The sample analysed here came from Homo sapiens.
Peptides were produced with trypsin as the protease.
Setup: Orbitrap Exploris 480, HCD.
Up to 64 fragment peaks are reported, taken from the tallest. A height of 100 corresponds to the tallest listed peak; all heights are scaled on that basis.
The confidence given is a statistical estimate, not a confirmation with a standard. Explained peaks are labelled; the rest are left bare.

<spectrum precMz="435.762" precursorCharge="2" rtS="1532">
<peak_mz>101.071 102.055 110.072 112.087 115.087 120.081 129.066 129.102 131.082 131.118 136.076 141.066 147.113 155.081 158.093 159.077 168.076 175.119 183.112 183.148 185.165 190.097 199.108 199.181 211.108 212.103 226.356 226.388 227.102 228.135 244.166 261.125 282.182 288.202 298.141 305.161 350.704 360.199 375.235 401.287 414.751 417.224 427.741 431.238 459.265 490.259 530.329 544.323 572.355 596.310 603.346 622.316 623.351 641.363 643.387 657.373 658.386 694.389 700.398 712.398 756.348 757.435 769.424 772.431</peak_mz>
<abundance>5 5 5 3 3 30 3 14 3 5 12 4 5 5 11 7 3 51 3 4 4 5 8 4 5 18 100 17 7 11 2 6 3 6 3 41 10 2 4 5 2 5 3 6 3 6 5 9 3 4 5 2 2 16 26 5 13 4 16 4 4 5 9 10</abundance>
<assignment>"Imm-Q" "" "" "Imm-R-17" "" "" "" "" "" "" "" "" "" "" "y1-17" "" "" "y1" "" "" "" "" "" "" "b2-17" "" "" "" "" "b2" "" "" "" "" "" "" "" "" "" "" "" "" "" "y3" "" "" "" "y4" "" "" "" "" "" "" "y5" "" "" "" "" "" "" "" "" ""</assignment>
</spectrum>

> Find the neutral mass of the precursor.
Evaluating 2 × (m/z − 1.00728) gives 869.509 Da.

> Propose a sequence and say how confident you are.
* VQVLQQR [fairly confident]

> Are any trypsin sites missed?
None present.

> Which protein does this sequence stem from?
cGMP-dependent 3',5'-cyclic phosphodiesterase (PDE2A, O00408), residues 191 to 197.